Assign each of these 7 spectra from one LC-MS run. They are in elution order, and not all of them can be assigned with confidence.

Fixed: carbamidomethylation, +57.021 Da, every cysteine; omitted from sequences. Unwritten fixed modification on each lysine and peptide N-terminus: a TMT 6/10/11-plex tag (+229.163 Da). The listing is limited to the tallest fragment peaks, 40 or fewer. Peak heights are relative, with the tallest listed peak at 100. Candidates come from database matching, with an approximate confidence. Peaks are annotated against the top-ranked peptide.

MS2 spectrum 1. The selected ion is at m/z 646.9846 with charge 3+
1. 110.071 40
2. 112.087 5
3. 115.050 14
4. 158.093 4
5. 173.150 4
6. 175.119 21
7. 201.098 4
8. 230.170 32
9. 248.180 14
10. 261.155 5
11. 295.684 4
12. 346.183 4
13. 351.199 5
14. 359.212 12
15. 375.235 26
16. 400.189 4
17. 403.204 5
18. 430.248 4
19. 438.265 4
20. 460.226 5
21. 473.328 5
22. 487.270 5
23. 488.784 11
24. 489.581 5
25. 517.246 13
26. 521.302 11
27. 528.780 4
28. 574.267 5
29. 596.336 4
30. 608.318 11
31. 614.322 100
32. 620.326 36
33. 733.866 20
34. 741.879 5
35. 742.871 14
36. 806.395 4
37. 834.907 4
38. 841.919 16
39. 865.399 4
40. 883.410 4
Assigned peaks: 175.12 y1 | 375.24 y3 | 488.78 y6(2+) | 359.21 b1 | 430.25 b2 | 487.27 b3 | 158.09 y1-NH3 | 741.88 y12-H3PO4(2+) | 865.40 b7-H3PO4 | 733.87 b10-H3PO4(2+) | 614.32 prec-H3PO4(3+) | 110.07 H immonium | 112.09 R-NH3 immonium | 230.17 whole tag
Likeliest peptide: EAGHGS[Phospho]DKEDISR (very high, 99%)

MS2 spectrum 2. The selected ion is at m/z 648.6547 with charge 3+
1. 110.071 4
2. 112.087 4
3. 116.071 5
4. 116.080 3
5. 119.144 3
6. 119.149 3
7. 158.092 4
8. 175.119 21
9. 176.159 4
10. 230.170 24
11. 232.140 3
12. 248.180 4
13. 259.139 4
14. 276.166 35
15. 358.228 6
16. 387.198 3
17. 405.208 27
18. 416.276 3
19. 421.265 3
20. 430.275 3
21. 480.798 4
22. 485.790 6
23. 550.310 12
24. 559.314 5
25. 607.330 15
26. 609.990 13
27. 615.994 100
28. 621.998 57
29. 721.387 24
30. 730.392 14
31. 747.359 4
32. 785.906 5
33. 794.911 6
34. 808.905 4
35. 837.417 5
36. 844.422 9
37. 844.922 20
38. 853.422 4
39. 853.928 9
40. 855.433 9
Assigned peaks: 175.12 y1 | 276.17 y2 | 405.21 y3 | 747.36 y6 | 358.23 b1 | 158.09 y1-NH3 | 259.14 y2-NH3 | 387.20 y3-H2O | 421.27 b4-H3PO4(2+) | 485.79 b5-H3PO4(2+) | 550.31 b6-H3PO4(2+) | 607.33 b7-H3PO4(2+) | 721.39 b9-H3PO4(2+) | 785.91 b10-H3PO4(2+) | 615.99 prec-H3PO4(3+) | 112.09 R-NH3 immonium | 230.17 whole tag
Likeliest peptide: QKGS[Phospho]EENLDETR (very high, 99%)

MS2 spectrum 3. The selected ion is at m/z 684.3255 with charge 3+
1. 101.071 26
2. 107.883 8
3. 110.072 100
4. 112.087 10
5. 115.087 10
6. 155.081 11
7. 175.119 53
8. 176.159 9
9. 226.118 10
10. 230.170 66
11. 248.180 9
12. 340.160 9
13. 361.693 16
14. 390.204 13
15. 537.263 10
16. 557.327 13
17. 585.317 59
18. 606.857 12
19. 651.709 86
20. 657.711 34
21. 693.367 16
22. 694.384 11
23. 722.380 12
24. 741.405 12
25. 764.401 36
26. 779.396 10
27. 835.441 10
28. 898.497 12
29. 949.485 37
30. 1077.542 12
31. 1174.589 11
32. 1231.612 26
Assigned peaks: 175.12 y1 | 693.37 y6 | 764.40 y7 | 835.44 y8 | 949.49 y9 | 1077.54 y10 | 1174.59 y11 | 1231.61 y12 | 585.32 b4-H3PO4 | 722.38 b5-H3PO4 | 361.69 b5-H3PO4(2+) | 779.40 b6-H3PO4 | 390.20 b6-H3PO4(2+) | 155.08 int(GP) | 226.12 int(PQ) | 340.16 int(PQN) | 101.07 Q immonium | 110.07 H immonium | 112.09 R-NH3 immonium | 230.17 whole tag
Likeliest peptide: T[Phospho]GSQHGPQNAAAATFQR (low, 55%); TGS[Phospho]QHGPQNAAAATFQR (low, 45%)

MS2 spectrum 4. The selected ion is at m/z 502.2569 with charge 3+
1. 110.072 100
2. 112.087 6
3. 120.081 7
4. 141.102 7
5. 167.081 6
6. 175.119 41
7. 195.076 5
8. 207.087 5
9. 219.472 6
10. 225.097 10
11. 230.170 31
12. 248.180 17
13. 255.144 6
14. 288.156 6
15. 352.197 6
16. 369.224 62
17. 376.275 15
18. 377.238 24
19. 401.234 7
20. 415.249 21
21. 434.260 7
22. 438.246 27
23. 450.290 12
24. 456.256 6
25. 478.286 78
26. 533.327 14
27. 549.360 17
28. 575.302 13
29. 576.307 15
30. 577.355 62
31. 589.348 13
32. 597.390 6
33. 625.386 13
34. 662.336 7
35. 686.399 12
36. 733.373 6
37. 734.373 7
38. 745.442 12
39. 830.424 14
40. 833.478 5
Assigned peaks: 175.12 y1 | 369.22 y3 | 377.24 b1 | 478.29 b2 | 577.36 b3 | 745.44 b5 | 255.14 y2-NH3 | 352.20 y3-NH3 | 438.25 y4-H3PO4 | 575.30 y5-H3PO4 | 288.16 y5-H3PO4(2+) | 662.34 y6-H3PO4 | 733.37 y7-H3PO4 | 830.42 y8-H3PO4 | 450.29 a2 | 549.36 a3 | 207.09 int(SH-H2O) | 225.10 int(SH) | 110.07 H immonium | 112.09 R-NH3 immonium | 120.08 F immonium | 230.17 whole tag
Likeliest peptide: FTVPASHS[Phospho]PPR (very high, 98%)

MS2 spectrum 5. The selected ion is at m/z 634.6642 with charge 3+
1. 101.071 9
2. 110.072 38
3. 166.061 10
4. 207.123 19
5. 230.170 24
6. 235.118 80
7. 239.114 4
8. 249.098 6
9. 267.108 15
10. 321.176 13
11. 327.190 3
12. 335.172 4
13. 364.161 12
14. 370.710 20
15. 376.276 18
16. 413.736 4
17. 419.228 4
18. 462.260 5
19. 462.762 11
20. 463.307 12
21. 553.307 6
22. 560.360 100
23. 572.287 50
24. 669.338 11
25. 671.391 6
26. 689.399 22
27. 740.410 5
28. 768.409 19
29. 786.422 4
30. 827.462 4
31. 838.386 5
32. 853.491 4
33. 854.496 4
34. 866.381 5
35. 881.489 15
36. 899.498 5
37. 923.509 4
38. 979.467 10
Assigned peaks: 376.28 y1 | 463.31 y2 | 560.36 y3 | 689.40 y4 | 413.74 y5(2+) | 923.51 y6 | 462.26 y6(2+) | 866.38 b6 | 979.47 b7 | 671.39 y4-H2O | 572.29 b4-H3PO4 | 669.34 b5-H3PO4 | 768.41 b6-H3PO4 | 881.49 b7-H3PO4 | 838.39 a6 | 207.12 int(PH-CO) | 235.12 int(PH) | 239.11 int(HE-CO) | 249.10 int(HE-H2O) | 267.11 int(HE) | 364.16 int(PHE) | 110.07 H immonium | 230.17 whole tag
Likeliest peptide: SEGS[Phospho]PVLPHEPSK (high, 85%); S[Phospho]EGSPVLPHEPSK (very low, 10%)

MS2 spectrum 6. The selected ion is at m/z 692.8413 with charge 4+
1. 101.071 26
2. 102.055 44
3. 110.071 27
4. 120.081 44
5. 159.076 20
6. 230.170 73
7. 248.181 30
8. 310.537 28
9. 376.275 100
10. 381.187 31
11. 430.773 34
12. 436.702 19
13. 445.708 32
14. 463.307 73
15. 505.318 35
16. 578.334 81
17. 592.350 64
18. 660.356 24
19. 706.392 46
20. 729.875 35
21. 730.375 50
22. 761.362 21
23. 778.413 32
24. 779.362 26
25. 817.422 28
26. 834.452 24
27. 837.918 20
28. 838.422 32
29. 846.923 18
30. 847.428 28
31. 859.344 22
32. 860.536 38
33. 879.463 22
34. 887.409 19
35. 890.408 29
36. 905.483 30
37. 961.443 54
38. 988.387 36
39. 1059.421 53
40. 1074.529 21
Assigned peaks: 376.28 y1 | 505.32 y2 | 592.35 y3 | 778.41 y5 | 879.46 y6 | 860.54 b4-H3PO4 | 430.77 b4-H3PO4(2+) | 729.88 b9-H3PO4(2+) | 846.92 b11-H3PO4(2+) | 887.41 b11-NH3(2+) | 102.06 E immonium | 120.08 F immonium | 230.17 whole tag | 730.38 b9-H3PO4(2+) M+1 | 847.43 b11-H3PO4(2+) M+1
Likeliest peptide: GFKS[Phospho]PPCEDFSVTGESEK (high, 90%)

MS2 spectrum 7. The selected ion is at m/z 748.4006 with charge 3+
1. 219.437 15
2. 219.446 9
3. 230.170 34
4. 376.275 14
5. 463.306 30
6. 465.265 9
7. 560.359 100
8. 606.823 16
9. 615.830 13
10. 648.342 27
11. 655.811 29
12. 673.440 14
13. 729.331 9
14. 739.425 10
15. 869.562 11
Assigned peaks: 376.28 y1 | 463.31 y2 | 560.36 y3 | 673.44 y4 | 465.27 b6(2+) | 655.81 b9(2+) | 729.33 b10(2+) | 869.56 y6-CH4SO | 606.82 b9-H3PO4(2+) | 230.17 whole tag
Likeliest peptide: SLDRLDS[Phospho]VDM[Oxidation]LLPSK (high, 90%); S[Phospho]LDRLDSVDM[Oxidation]LLPSK (very low, 5%)

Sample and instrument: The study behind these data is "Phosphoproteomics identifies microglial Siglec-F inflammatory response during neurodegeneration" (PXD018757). Origin (species): Mus musculus. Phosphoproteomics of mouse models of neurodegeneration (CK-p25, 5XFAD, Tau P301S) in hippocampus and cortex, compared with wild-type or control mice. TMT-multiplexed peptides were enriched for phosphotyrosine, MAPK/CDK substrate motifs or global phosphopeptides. Experimental condition: method: TMT labelled, phosphopeptide enrichment, LC-MS/MS. The peptides come from proteins digested with trypsin. Precursor fragmentation: HCD.